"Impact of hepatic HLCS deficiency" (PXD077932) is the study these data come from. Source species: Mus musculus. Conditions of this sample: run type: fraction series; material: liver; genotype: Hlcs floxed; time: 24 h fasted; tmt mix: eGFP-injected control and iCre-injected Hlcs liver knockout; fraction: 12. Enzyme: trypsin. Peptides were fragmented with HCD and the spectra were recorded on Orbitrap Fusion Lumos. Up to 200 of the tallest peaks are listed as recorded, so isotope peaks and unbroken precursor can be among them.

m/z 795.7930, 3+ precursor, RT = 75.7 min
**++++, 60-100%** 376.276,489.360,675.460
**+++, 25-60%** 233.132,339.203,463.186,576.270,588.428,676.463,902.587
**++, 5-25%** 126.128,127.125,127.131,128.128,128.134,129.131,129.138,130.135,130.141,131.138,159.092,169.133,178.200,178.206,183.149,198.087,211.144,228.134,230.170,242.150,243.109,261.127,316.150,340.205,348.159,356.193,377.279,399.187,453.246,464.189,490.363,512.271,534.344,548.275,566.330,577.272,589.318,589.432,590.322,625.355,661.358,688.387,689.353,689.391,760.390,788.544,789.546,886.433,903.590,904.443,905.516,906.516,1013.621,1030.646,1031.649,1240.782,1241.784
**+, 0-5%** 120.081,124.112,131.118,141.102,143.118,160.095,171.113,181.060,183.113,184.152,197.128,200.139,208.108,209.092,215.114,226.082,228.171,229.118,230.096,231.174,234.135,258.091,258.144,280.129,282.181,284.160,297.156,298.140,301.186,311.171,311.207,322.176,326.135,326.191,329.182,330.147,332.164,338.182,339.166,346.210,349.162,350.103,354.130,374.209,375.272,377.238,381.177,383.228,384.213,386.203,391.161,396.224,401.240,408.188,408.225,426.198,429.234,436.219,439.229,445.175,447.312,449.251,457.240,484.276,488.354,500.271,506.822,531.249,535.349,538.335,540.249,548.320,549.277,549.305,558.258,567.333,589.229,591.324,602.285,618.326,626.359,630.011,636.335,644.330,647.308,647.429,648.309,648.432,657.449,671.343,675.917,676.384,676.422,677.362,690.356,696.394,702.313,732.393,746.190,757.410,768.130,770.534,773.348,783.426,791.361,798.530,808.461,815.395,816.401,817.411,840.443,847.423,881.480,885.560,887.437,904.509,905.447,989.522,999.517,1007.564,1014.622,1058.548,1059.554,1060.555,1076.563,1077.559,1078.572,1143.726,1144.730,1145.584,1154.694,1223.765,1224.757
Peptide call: M[+15.9949]ISDLIASGIQPLQNLSVLK[+229.1629] 0.99
Modified residues: oxidation on M1 and a TMT 6/10/11-plex tag on K20
Chemical formula: C103[13C]4H186N25[15N]O32S
Theoretical neutral mass: 2384.3552 Da
Intensity explained: 73%
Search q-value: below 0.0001
Measured neutral mass: 2384.357 Da
Order taken from the database: M1-I2, I10-Q11
Ion assignments: 376.276: y1, 489.360: y2, 588.428: y3, 675.460: y4, 788.544: y5, 902.587: y6, 1030.646: y7, 1143.726: y8, 1240.782: y9, 261.127: b2, 348.159: b3, 463.186: b4, 576.270: b5, 689.353: b6, 760.390: b7, 847.423: b8, 904.443: b9, 1145.584: b11, 657.449: y4-H2O, 770.534: y5-H2O, 885.560: y6-NH3, 1013.621: y7-NH3, 506.822: y7-H2O^2+, 1223.765: y9-NH3, 675.917: y10-H2O^2+, 197.128: b2-CH4SO, 284.160: b3-CH4SO, 330.147: b3-H2O, 399.187: b4-CH4SO, 445.175: b4-H2O, 512.271: b5-CH4SO, 558.258: b5-H2O, 625.355: b6-CH4SO, 671.343: b6-H2O, 696.394: b7-CH4SO, 783.426: b8-CH4SO, 840.443: b9-CH4SO, 886.433: b9-H2O, 999.517: b10-H2O, 233.132: a2, 548.275: a5, 661.358: a6, 732.393: a7, 143.118: internal-GI-CO, 171.113: internal-GI, 183.149: internal-PL-CO, 200.139: internal-NL-CO, 211.144: internal-PL, 215.114: internal-QN-CO, 228.134: internal-NL, 229.118: internal-DL, 242.150: internal-IQ, 243.109: internal-QN, 258.144: internal-SGI, 298.140: internal-ISD-H2O, 316.150: internal-ISD, 329.182: internal-IASG, 339.203: internal-IQP, 356.193: internal-LQN, 386.203: internal-SGIQ, 396.224: internal-GIQP, 429.234: internal-ISDL, 453.246: internal-PLQN, 566.330: internal-PLQNL, 230.170: cleaved tag, 126.128: reporter ion, 127.125: reporter ion, 127.131: reporter ion, 128.128: reporter ion, 128.134: reporter ion, 129.131: reporter ion, 129.138: reporter ion, 130.135: reporter ion, 130.141: reporter ion, 131.138: reporter ion, 184.152: internal-PL-CO iso1, 231.174: cleaved tag iso1, 234.135: a2 iso1, 340.205: internal-IQP iso1, 349.162: b3 iso1, 377.279: y1 iso1, 464.189: b4 iso1, 490.363: y2 iso1, 549.277: a5 iso1, 567.333: internal-PLQNL iso1, 577.272: b5 iso1, 589.432: y3 iso1, 626.359: b6-CH4SO iso1, 676.422: y10-H2O^2+ iso1, 690.356: b6 iso1, 789.546: y5 iso1, 887.437: b9-H2O iso1, 903.590: y6 iso1, 905.447: b9 iso1, 1014.622: y7-NH3 iso1, 1031.649: y7 iso1, 1144.730: y8 iso1, 1241.784: y9 iso1